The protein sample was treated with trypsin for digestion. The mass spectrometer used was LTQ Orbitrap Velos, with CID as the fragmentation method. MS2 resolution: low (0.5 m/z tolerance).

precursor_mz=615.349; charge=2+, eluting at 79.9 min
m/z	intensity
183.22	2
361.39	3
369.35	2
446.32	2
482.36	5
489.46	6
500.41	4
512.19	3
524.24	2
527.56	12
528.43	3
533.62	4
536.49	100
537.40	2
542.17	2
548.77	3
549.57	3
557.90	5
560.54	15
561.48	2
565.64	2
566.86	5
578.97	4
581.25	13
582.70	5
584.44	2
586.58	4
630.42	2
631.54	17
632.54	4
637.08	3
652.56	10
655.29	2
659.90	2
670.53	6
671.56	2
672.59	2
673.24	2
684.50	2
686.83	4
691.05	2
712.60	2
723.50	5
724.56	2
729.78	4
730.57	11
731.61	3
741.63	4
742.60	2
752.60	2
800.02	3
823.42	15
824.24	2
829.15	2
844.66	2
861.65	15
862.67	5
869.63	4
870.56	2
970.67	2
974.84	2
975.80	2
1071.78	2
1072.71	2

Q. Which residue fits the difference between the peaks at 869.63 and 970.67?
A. Gap: 101.04 | Match: threonine (T) | Residue mass: 101.05

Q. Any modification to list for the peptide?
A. None to report.

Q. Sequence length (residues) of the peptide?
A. Number of residues: 12.

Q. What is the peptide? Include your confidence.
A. GTPIMVAAQTLK (prob. 0.99)

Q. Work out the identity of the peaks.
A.
- 361.39: y3
- 482.36: b5-H2O
- 489.46: y4
- 500.41: b5
- 527.56: y10-H2O^2
- 536.49: y10^2
- 560.54: y5
- 561.48: y5 13C
- 631.54: y6
- 632.54: y6 13C
- 652.56: b7-H2O
- 670.53: b7
- 671.56: b7 13C
- 723.50: b8-H2O
- 730.57: y7
- 731.61: y7 13C
- 741.63: b8
- 742.60: b8 13C
- 861.65: y8
- 862.67: y8 13C
- 869.63: b9
- 870.56: b9 13C
- 970.67: b10
- 974.84: y9
- 975.80: y9 13C

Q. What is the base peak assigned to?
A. Ion y10^2 is the peak at m/z 536.49: the last 10 residues (PIMVAAQTLK), charge 2+.

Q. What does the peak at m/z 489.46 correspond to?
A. m/z 489.46 represents y4, namely the last 4 residues (QTLK), charge 1+.

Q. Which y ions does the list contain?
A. y3, y4, y5, y6, y7, y8, y9 and y10.

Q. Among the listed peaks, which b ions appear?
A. b5, b7, b8, b9 and b10.